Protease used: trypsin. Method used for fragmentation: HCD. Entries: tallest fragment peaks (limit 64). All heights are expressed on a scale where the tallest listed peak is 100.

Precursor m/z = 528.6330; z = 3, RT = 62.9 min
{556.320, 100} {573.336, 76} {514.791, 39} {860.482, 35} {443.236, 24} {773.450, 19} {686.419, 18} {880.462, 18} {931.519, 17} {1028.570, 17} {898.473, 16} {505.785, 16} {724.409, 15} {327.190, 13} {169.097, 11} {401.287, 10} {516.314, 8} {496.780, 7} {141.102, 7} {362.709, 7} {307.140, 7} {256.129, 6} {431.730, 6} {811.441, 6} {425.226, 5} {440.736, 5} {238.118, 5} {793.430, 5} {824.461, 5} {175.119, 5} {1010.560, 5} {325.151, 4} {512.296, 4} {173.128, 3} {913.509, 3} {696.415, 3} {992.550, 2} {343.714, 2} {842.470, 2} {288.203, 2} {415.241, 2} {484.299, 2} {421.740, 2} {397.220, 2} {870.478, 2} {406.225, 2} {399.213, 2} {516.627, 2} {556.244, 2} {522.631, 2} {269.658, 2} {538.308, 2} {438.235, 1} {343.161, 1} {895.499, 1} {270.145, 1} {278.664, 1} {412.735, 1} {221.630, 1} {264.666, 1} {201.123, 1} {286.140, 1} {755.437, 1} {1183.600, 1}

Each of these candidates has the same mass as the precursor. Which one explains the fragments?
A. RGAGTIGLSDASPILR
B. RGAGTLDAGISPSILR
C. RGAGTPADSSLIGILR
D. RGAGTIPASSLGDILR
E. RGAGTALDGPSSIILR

Answer: D, RGAGTIPASSLGDILR.

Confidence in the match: 99%
Fragment assignments: 141.102 = internal PA-CO, 169.097 = internal PA, 173.128 = internal SL-CO, 175.119 = y1, 201.123 = internal SL, 238.118 = internal PAS-H2O, 256.129 = internal PAS, 269.658 = b6-H2O(2+), 278.664 = b6(2+), 286.140 = internal LGD, 288.203 = y2, 327.190 = b7(2+), 343.161 = internal PASS, 343.714 = y6(2+), 362.709 = b8(2+), 397.220 = b9-H2O(2+), 401.287 = y3, 406.225 = b9(2+), 415.241 = a5, 421.740 = y8-H2O(2+), 425.226 = b5-H2O, 440.736 = b10-H2O(2+), 443.236 = b5, 505.785 = y10-H2O(2+), 514.791 = y10(2+), 516.314 = y4, 522.631 = prec-H2O(3+), 538.308 = b6-H2O, 556.320 = b6, 573.336 = y5, 686.419 = y6, 696.415 = a8, 724.409 = b8, 755.437 = y7-H2O, 773.450 = y7, 793.430 = b9-H2O, 811.441 = b9, 842.470 = y8-H2O, 860.482 = y8, 870.478 = a10, 880.462 = b10-H2O, 898.473 = b10, 913.509 = y9-H2O, 931.519 = y9, 1010.560 = y10-H2O, 1028.570 = y10, 1183.600 = b13